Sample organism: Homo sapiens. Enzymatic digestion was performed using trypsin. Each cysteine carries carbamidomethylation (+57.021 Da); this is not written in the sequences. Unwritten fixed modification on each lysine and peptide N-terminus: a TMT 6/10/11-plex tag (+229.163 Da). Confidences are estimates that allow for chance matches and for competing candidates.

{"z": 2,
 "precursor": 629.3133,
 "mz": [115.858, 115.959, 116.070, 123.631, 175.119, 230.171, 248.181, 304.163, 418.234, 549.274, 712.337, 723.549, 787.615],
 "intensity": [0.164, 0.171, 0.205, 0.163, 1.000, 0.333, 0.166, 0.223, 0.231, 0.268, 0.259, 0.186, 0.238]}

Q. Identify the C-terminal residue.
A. Arginine (R).

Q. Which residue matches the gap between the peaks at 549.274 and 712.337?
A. Measured gap 163.063 versus residue mass 163.063: a match to tyrosine (Y).

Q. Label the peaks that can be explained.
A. 175.119 [y1 +R] | 304.163 [y2 +E] | 418.234 [b2 +GM] | 549.274 [b3 +M] | 712.337 [b4 +Y] | 230.171 [cleaved tag]

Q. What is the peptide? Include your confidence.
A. GMMYLEER
Probability: 99%
Also possible: -

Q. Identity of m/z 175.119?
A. At m/z 175.119: y1, corresponding to the last residue (R), charge 1+.

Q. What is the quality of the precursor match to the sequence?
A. The theoretical value, m/z 629.3121, yields a relative error of +1.9 ppm.

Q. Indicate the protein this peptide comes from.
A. Receptor tyrosine-protein kinase erbB-4 (ERBB4, Q15303), residues 830 to 837.

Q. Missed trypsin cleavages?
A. No missed cleavages.